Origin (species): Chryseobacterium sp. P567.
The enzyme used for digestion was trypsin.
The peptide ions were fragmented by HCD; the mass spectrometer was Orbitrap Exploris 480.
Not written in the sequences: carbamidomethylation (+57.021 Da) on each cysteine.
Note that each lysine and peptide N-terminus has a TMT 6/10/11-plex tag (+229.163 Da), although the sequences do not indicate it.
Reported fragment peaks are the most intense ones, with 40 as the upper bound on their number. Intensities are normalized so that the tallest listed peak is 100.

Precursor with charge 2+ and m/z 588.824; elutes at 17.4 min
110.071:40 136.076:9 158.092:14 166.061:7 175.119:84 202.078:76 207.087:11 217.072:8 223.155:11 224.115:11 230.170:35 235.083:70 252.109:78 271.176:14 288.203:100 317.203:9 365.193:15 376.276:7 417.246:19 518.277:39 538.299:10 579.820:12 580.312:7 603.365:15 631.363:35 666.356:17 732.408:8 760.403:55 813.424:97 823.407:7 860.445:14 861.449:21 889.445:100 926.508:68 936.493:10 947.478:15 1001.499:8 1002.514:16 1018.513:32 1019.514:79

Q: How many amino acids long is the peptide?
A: The peptide has 8 residues.

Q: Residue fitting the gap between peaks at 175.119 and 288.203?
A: That is a gap of 113.084, so it matches leucine or isoleucine (L/I) (residue mass 113.084).

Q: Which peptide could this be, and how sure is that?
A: SSNIEEIR [0.99]

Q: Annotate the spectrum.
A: y1-NH3 at 158.092, y1 at 175.119, tag ion at 230.170, y2-NH3 at 271.176, y2 at 288.203, b1 at 317.203, y3 at 417.246, b3 at 518.277, parent-H2O²⁺ at 579.820, parent-NH3²⁺ at 580.312, a4 at 603.365, b4 at 631.363, a5 at 732.408, b5 at 760.403, y7 at 860.445, a6 at 861.449, b6 at 889.445

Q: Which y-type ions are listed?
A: y1, y2, y3 and y7.

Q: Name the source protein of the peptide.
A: PF03932 family protein CutC (cutC, A0AAD0Z037, Chryseobacterium indologenes), residues 182 to 189; number of other genes with the same peptide: 1.